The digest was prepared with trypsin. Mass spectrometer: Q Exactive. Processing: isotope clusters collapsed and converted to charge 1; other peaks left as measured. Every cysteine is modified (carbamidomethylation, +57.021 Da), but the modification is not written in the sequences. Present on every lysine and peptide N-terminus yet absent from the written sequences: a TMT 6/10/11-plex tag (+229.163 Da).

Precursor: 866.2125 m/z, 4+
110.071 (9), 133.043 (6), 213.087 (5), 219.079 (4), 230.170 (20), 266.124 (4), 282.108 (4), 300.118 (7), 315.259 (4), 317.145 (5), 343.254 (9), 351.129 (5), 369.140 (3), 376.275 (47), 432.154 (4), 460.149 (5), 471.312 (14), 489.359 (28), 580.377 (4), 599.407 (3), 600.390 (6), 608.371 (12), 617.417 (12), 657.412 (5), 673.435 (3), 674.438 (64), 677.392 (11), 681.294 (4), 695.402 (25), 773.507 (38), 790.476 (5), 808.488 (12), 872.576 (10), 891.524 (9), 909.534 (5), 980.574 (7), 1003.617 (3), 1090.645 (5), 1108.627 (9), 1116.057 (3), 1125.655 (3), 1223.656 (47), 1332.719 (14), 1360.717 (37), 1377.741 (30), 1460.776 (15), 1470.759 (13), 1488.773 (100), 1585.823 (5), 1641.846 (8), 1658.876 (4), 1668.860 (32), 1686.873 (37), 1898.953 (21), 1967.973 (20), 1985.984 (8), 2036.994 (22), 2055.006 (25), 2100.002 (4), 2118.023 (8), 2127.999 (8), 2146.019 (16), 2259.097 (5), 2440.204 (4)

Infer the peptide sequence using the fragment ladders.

The neutral mass is 3460.821 Da for the 4+ precursor at m/z 866.2125.

In the y series, reading runs from the C-terminus and begins at water plus a proton (19.018):
y1 376.275: +357.257 = K(+229.16)
y2 489.359: +113.084 = L/I
y3 617.417: +128.058 = Q
y4 674.438: +57.021 = G
y5 773.507: +99.069 = V
y6 872.576: +99.069 = V
y7 1003.617: +131.041 = M
y8 1090.645: +87.028 = S
MH+ - last y ion: 2371.18 = a gap, left open

The b ladder begins at 1.007 (a proton) and is read from the N-terminus:
b1 343.254: +342.247 = L/I with the terminal +229.16
b2 471.312: +128.058 = Q
b3 608.371: +137.059 = H
b4 695.402: +87.031 = S
b5 808.488: +113.086 = L/I
b6 909.534: +101.046 = T
b7 980.574: +71.040 = A
b8 1108.627: +128.053 = Q
b9 1223.656: +115.029 = D
b10 1360.717: +137.061 = H
b11 1488.773: +128.056 = Q
b12 1585.823: +97.050 = P
b13 1686.873: +101.050 = T
b15 1898.953: +212.080 = a mass that would fit D + P
b16 1985.984: +87.031 = S
b17 2146.019: +160.035 = C(+57.02)
b18 2259.097: +113.078 = L/I

b 2259.097 plus y 1090.645 differs from the neutral mass plus two protons by 113.09 = L/I

That gives LQHSLTAQDHQPT[212.080]SCLLSMVVGQLK; these steps do not settle the rest. Leu and Ile weigh the same, so both are written L.

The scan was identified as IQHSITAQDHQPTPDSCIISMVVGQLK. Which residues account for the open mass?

The gap of 212.080 is PD, calculated 212.080.
Its calculated mass is 3460.821 Da, and the precursor gives 3460.821.

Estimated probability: 0.99
Assigned peaks: 110.071 is immonium H | 133.043 is immonium C(cam) | 213.087 is int(PD) | 219.079 is int(SM) | 230.170 is tag ion | 266.124 is int(QH) | 282.108 is int(PDS-H2O) | 300.118 is int(PDS) | 315.259 is a1 | 343.254 is b1 | 376.275 is y1 | 460.149 is int(PDSC) | 471.312 is b2 | 489.359 is y2 | 580.377 is a3 | 599.407 is y3-H2O | 600.390 is y3-NH3 | 608.371 is b3 | 617.417 is y3 | 657.412 is y4-NH3 | 674.438 is y4 | 677.392 is b4-H2O | 695.402 is b4 | 773.507 is y5 | 790.476 is b5-H2O | 808.488 is b5 | 872.576 is y6 | 891.524 is b6-H2O | 909.534 is b6 | 980.574 is b7 | 1003.617 is y7 | 1090.645 is y8 | 1108.627 is b8 | 1223.656 is b9 | 1332.719 is a10 | 1360.717 is b10 | 1460.776 is a11 | 1470.759 is b11-H2O | 1488.773 is b11 | 1585.823 is b12 | 1658.876 is a13 | 1668.860 is b13-H2O | 1686.873 is b13 | 1898.953 is b15 | 1967.973 is b16-H2O | 1985.984 is b16 | 2118.023 is a17 | 2127.999 is b17-H2O | 2146.019 is b17 | 2259.097 is b18